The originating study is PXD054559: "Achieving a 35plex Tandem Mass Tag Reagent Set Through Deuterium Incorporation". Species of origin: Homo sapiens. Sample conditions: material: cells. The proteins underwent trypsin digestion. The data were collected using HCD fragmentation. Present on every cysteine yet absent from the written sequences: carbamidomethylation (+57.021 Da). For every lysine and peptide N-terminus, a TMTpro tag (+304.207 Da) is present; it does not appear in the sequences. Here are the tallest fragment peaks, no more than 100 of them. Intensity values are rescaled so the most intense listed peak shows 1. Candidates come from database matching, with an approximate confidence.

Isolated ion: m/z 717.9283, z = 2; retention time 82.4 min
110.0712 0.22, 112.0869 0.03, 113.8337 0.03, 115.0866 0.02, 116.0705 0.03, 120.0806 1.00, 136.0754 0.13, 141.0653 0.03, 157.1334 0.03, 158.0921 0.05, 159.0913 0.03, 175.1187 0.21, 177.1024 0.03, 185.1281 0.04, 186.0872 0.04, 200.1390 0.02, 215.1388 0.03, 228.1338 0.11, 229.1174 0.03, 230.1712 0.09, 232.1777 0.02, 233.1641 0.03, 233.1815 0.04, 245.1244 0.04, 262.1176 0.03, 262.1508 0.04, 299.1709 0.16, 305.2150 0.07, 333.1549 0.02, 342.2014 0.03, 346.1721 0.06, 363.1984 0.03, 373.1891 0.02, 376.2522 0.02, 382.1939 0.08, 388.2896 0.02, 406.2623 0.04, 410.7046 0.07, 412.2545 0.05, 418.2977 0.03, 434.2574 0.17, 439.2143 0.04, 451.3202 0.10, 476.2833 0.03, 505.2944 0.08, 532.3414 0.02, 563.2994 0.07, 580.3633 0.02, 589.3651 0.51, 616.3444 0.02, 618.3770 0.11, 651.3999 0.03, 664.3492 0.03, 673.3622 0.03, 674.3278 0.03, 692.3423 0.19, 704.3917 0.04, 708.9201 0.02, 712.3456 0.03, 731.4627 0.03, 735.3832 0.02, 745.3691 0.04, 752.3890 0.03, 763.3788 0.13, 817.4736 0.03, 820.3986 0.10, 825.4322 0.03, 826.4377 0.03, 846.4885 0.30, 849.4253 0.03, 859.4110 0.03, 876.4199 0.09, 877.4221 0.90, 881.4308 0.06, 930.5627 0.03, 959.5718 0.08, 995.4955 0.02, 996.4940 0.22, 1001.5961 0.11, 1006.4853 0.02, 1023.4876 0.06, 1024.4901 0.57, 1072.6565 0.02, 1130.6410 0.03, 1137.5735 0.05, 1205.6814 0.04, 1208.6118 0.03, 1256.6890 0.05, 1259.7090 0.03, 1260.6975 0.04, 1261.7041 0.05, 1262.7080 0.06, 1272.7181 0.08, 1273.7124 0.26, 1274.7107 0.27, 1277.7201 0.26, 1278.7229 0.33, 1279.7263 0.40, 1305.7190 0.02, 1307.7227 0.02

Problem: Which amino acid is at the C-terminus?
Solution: Arginine, written R.

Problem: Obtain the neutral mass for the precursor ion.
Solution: 1433.842 Da; that is (m/z − 1.00728) times 2.

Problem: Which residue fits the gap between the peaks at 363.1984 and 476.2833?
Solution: The match is leucine or isoleucine (L/I): gap 113.0849, residue mass 113.0841.

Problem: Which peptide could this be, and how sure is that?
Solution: EAILDIITSR
Estimated probability: 0.99

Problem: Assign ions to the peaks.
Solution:
- 112.09: Imm-R-17
- 158.09: y1-17
- 175.12: y1
- 245.12: y2-17
- 262.15: y2
- 305.22: intact tag
- 342.20: int. ILD
- 346.17: y3-17
- 363.20: y3
- 406.26: a1
- 434.26: b1
- 476.28: y4
- 505.29: b2
- 589.37: y5
- 618.38: b3
- 704.39: y6
- 708.92: precursor-18^2+
- 731.46: b4
- 817.47: y7
- 846.49: b5
- 930.56: y8
- 959.57: b6
- 1001.60: y9
- 1072.66: b7

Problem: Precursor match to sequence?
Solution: Theoretical m/z = 717.9280, thus error = +0.4 ppm.

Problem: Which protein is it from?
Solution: Annexin A6 (ANXA6, P08133), residues 41 to 50.